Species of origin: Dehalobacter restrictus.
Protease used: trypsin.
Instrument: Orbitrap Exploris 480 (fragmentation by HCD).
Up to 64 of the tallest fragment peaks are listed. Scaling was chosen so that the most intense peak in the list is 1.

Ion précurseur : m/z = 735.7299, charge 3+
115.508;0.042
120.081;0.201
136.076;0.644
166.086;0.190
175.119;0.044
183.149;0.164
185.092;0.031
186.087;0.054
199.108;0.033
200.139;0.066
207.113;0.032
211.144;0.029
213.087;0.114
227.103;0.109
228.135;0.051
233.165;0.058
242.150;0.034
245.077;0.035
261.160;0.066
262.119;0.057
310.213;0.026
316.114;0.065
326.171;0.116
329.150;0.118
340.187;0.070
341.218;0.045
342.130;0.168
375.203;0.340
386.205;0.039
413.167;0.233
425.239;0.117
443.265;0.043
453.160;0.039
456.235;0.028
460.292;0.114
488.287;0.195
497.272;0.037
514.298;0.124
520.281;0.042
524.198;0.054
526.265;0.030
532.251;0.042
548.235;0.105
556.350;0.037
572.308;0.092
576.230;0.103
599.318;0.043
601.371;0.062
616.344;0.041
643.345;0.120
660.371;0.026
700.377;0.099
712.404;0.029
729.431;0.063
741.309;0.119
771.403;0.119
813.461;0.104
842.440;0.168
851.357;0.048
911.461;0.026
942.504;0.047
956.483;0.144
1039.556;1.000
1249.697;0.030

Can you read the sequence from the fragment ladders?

The precursor has m/z 735.7299 and charge 3+, which gives a neutral mass of 2204.168 Da.

From the C-terminus, the y series, with water plus one proton (19.018) as its origin:
y1 175.119: +156.101 = R
y? 514.298: +339.179 = residues not identified by this step
y? 700.377: +186.079 = W
y? 813.461: +113.084 = L/I
y? 942.504: +129.043 = E
y? 1039.556: +97.052 = P
y? 1249.697: +210.141 = a gap (could be L/I + P, in either order)
Remaining mass between the last y ion and MH+: 955.48 = residues not identified by this step

The b series is read from the N-terminus and starts from a proton (1.007):
b2 213.087: +212.080 = a gap (could be D + P, in either order)
b3 326.171: +113.084 = L/I
b4 425.239: +99.068 = V
b5 572.308: +147.069 = F
b6 643.345: +71.037 = A
b7 771.403: +128.058 = Q
b8 842.440: +71.037 = A
b9 956.483: +114.043 = N

Sequence with mass gaps: <gap 212.080>LVFAQAN<gap 210.141>PELW<gap 339.179>R. Any L could be I.

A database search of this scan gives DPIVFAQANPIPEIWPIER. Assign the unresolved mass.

Gap 212.080 -> DP (212.080)
Gap 210.141 -> PI (210.137)
Gap 339.179 -> PIE (339.179)
Its calculated mass is 2204.163 Da, and the precursor gives 2204.168.

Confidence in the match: 99%
Ions assigned: imm F at 120.08, y1+ at 175.12, PI-CO internal at 183.15, a2+ at 185.09, AN internal at 186.09, PE-CO internal at 199.11, PI internal at 211.14, b2+ at 213.09, PE internal at 227.10, PIV internal at 310.21, b3+ at 326.17, IPE internal at 340.19, b4+ at 425.24, y4-NH3+ at 497.27, y4+ at 514.30, y8++ at 520.28, PEIW internal at 526.27, b5+ at 572.31, y10-H2O++ at 616.34, b6+ at 643.35, y5+ at 700.38, b7+ at 771.40, y6+ at 813.46, b8+ at 842.44, y7+ at 942.50, b9+ at 956.48, y8+ at 1039.56, y10+ at 1249.70